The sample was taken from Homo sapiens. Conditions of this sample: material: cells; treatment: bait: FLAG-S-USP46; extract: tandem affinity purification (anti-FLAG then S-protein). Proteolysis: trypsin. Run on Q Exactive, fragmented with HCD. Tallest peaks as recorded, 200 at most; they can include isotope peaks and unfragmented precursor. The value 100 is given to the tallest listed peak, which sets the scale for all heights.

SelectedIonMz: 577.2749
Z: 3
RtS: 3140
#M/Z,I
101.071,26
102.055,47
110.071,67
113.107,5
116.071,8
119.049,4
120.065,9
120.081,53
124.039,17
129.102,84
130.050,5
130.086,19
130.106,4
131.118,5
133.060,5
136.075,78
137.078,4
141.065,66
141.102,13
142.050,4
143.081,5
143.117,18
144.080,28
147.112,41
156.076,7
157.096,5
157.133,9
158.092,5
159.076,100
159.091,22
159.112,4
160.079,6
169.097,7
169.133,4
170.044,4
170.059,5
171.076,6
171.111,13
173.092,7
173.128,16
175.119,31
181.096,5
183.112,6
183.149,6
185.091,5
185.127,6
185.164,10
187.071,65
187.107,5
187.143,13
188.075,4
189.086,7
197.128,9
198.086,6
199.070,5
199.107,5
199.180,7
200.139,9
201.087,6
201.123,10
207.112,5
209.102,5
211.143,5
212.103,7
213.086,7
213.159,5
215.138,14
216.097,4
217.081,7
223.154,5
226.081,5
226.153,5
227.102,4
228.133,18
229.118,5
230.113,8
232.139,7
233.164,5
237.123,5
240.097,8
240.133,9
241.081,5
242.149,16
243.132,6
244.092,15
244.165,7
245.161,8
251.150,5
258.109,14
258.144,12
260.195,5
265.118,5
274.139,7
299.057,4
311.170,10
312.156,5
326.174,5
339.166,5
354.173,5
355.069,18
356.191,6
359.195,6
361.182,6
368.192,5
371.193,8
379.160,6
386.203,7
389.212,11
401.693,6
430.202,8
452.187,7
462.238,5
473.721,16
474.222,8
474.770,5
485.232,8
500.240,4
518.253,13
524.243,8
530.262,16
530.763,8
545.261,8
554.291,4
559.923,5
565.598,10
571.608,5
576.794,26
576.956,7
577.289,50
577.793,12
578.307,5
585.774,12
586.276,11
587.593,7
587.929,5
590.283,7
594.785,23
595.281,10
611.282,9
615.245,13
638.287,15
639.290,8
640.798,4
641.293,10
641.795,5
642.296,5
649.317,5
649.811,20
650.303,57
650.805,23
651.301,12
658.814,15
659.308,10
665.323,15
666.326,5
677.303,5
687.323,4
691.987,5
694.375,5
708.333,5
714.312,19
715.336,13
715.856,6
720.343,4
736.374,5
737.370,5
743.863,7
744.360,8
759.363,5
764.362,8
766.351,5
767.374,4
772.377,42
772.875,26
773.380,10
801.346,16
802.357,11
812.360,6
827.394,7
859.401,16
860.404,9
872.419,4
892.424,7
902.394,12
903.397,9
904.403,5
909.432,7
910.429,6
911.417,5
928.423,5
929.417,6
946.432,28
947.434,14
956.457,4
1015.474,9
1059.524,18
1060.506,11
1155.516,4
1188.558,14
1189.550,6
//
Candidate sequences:
  GEGGLQELSGHFENQK: 99%
Modified residues: none | Elemental formula: C73H112N22O27 | Theoretical neutral mass: 1728.8067 Da | Matched intensity: 50% | Bond coverage: 12 of 15 | Protein: Drebrin (DBN1, Q16643) | Protein positions: 47-62 | Organism: Homo sapiens
Interpreted peaks: immonium Q at 101.071 | immonium E at 102.055 | immonium H at 110.071 | immonium F at 120.081 | y1-18 at 129.102 | y1-17 at 130.086 | y1-18 M+1 at 130.106 | int(GL-28) at 143.117 | y1 at 147.112 | a2 at 159.076 | a2 M+1 at 160.079 | int(GL) at 171.111 | int(LS-28) at 173.128 | int(LS-18) at 183.112 | b2 at 187.071 | b2 M+1 at 188.075 | int(LS) at 201.123 | int(EL-28) at 215.138 | a3 at 216.097 | b3-18 at 226.081 | int(GGL) at 228.133 | int(QE-28) at 230.113 | int(QE-18) at 240.097 | int(LQ) at 242.149 | int(EL) at 243.132 | b3 at 244.092 | int(QE) at 258.109 | y2-17 at 258.144 | int(GGLQ) at 356.191 | int(LQE) at 371.193 | y3 at 389.212 | y6^2+ at 401.693 | y7^2+ at 430.202 | y8^2+ at 473.721 | y8^2+ M+1 at 474.222 | y4-18 at 500.240 | y4 at 518.253 | b6-18 at 524.243 | y9^2+ at 530.262 | y9^2+ M+1 at 530.763 | y10-18^2+ at 585.774 | y10-18^2+ M+1 at 586.276 | y10^2+ at 594.785 | y11-18^2+ at 649.811 | y11-17^2+ at 650.303 | y11-17^2+ M+1 at 650.805 | y11-17^2+ M+2 at 651.301 | y11^2+ at 658.814 | y5 at 665.323 | y5 M+1 at 666.326 | y13^2+ at 743.863 | y13^2+ M+1 at 744.360 | y14^2+ at 772.377 | y14^2+ M+1 at 772.875 | y14^2+ M+2 at 773.380 | y7 at 859.401 | y7 M+1 at 860.404 | y8 at 946.432 | y8 M+1 at 947.434 | y9 at 1059.524 | y10 at 1188.558